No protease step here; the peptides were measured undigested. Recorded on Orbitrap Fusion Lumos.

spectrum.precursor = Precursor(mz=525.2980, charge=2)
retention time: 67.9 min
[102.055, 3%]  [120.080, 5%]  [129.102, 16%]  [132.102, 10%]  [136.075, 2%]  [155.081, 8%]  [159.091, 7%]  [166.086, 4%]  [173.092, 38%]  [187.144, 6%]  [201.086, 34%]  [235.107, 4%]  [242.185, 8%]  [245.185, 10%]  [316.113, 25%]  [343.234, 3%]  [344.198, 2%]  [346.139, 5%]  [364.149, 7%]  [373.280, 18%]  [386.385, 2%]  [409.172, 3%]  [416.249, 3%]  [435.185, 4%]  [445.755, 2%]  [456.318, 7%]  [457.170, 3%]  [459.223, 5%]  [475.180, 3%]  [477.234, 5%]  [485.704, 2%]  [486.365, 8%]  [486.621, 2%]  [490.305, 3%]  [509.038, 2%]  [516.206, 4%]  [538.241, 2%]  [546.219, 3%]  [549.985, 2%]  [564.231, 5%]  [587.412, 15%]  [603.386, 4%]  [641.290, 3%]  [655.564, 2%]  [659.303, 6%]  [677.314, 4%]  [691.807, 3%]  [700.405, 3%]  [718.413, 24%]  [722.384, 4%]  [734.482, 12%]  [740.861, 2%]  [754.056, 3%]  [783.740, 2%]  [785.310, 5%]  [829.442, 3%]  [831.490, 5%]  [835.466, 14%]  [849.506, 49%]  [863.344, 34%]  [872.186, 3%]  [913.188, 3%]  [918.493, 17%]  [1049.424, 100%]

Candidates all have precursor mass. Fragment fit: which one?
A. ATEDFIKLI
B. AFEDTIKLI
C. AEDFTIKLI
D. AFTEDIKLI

The answer is C.

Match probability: 99%
Assignments: 102.055 [E immonium]; 120.080 [F immonium]; 132.102 [y1]; 173.092 [a2]; 201.086 [b2]; 242.185 [internal IK]; 245.185 [y2]; 316.113 [b3]; 343.234 [internal TIK]; 346.139 [internal DFT-H2O]; 364.149 [internal DFT]; 373.280 [y3]; 416.249 [y7-H2O 2+]; 456.318 [internal TIKL]; 477.234 [internal DFTI]; 486.365 [y4]; 490.305 [internal FTIK]; 546.219 [b5-H2O]; 564.231 [b5]; 587.412 [y5]; 659.303 [b6-H2O]; 677.314 [b6]; 734.482 [y6]; 831.490 [y7-H2O]; 849.506 [y7]; 918.493 [b8]